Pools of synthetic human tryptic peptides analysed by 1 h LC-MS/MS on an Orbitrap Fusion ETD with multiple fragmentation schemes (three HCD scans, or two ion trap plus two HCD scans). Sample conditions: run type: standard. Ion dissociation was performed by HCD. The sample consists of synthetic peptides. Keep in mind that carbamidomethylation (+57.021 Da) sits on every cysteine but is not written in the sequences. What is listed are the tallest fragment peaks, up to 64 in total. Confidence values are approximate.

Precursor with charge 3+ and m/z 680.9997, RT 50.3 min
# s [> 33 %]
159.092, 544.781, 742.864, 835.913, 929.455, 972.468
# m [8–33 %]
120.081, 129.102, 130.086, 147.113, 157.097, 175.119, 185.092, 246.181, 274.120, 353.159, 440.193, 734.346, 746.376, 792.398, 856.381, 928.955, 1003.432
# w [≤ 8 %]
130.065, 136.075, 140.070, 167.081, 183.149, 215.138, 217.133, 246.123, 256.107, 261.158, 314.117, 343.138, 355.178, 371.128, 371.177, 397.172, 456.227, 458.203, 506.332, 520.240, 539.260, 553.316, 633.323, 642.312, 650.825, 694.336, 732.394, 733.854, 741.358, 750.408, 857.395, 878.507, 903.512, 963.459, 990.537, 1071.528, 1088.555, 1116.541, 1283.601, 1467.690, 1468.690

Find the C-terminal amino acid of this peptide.
R, that is, arginine.

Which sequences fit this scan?
PSWSVPSPDWRAWWQR, 0.99

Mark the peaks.
a2 = 157.097 | imm W = 159.092 | b2-H2O = 167.081 | y1 = 175.119 | b2 = 185.092 | int SW-CO = 246.123 | int SW-H2O = 256.107 | int SW = 274.120 | b3-H2O = 353.159 | int PSPD = 397.172 | b4-H2O = 440.193 | b4 = 458.203 | b5-H2O = 539.260 | y7++ = 544.781 | y9-NH3++ = 642.312 | y9++ = 650.825 | y10++ = 694.336 | y11-H2O++ = 733.854 | y11-NH3++ = 734.346 | b7 = 741.358 | y11++ = 742.864 | y5 = 746.376 | y12++ = 792.398 | y13++ = 835.913 | y14++ = 928.955 | y14++ isotope = 929.455 | y15-H2O++ = 963.459 | y15++ = 972.468 | y7-NH3 = 1071.528 | y7 = 1088.555 | y9-NH3 = 1283.601 | y11-NH3 = 1467.690 | y11-NH3 isotope = 1468.690